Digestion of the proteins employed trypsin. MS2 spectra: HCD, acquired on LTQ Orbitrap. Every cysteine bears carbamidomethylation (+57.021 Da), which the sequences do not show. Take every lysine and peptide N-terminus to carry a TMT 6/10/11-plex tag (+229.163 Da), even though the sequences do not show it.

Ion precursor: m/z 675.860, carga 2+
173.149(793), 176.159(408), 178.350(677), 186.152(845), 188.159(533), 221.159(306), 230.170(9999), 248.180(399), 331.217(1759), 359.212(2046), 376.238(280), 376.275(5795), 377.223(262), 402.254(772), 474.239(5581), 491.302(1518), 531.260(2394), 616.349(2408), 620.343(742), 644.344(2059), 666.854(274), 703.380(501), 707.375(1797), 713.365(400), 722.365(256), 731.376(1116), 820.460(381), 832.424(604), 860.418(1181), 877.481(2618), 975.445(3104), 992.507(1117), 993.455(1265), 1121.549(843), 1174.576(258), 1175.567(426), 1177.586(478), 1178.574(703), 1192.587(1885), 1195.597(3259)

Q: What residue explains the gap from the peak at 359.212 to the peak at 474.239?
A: The gap equals 115.027 and corresponds to aspartate (D), which has a residue mass of 115.027.

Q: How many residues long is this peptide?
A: It has 8 residues.

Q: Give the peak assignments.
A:
- y1, 376.275
- y2, 491.302
- y3, 620.343
- y4, 707.375
- y5, 820.460
- y6, 877.481
- y7, 992.507
- b1, 359.212
- b2, 474.239
- b3, 531.260
- b4, 644.344
- b5, 731.376
- b6, 860.418
- b7, 975.445
- b5-18, 713.365
- a1, 331.217
- a4, 616.349
- a5, 703.380
- a6, 832.424
- parent-18^2+, 666.854
- cleaved tag, 230.170

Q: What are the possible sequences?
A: EDGLSEDK
Match confidence: near certain
Could also be: -